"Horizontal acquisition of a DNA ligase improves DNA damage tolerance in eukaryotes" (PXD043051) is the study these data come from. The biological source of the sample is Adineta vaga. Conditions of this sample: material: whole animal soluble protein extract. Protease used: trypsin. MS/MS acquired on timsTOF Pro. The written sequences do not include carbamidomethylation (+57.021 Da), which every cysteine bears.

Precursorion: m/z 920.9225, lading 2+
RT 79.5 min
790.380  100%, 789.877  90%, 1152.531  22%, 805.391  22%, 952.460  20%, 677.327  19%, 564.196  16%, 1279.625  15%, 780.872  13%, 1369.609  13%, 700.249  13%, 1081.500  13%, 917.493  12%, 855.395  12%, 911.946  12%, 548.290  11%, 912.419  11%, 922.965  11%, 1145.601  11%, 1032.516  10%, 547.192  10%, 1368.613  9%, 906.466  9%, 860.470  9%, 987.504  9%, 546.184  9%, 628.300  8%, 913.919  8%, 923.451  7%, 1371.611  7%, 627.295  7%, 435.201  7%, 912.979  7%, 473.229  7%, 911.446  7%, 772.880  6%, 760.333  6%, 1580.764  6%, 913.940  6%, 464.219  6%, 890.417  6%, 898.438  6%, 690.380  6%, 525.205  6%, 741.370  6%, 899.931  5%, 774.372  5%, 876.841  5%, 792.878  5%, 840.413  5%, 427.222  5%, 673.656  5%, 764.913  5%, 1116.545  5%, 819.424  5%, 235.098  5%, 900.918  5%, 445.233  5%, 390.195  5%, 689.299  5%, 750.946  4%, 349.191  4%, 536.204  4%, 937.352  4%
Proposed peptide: MMPISEAEFQEIMER [secure]
Modified residues: none
Theoretical neutral mass: 1839.8205 Da
Precursor error: +5.4 ppm
Neutral mass: 1839.830 Da
Termini: one end was not made by the enzyme
Residues whose order the peaks leave open: P3-I4, S5-E6, M13-R15
Assignments:
ion	m/z
a2	235.098
int(PISE)	427.222
y3	435.201
a4	445.233
b4	473.229
y4	548.290
int(PISEAE)	627.295
y5	677.327
b6	689.299
b7	760.333
y13-H2O^2+	780.872
y13^2+	789.877
y13^2+ iso1	790.380
y6	805.391
y14^2+	855.395
prec-NH3^2+	912.419
y7	952.460
y8	1081.500
y9	1152.531
y11	1368.613
y11 iso1	1369.609